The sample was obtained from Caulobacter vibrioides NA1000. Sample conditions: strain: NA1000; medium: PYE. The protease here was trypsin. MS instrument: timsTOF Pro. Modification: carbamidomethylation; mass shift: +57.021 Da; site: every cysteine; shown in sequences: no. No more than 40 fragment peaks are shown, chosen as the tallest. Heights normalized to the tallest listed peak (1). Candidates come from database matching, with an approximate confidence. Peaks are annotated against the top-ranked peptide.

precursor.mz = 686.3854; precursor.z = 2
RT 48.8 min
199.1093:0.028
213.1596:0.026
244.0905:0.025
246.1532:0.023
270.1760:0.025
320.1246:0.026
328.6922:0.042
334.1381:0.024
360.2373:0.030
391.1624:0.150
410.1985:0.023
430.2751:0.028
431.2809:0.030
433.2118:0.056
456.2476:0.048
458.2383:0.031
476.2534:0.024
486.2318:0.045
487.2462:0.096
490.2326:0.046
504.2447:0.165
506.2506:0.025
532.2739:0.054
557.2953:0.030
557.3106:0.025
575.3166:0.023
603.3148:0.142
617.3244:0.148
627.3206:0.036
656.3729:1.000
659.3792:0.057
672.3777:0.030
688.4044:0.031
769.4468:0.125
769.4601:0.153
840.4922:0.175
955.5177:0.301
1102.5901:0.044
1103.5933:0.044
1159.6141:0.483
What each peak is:
213.16	b2
246.15	y2
270.18	b3
320.12	internal GFD
328.69	y6++
334.14	internal FDA
391.16	internal GFDA
430.28	y4
532.27	b5
575.32	a6
603.31	b6
656.37	y6
769.46	y7
840.49	y8
955.52	y9
1102.59	y10
1103.59	y10 M+1
1159.61	y11
Shortlist:
1. VIGFDAIPEALAR 0.99
Modifications: none
Precursor error: +0.3 ppm
Intensity explained: 71%
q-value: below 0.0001
Organism: Caulobacter vibrioides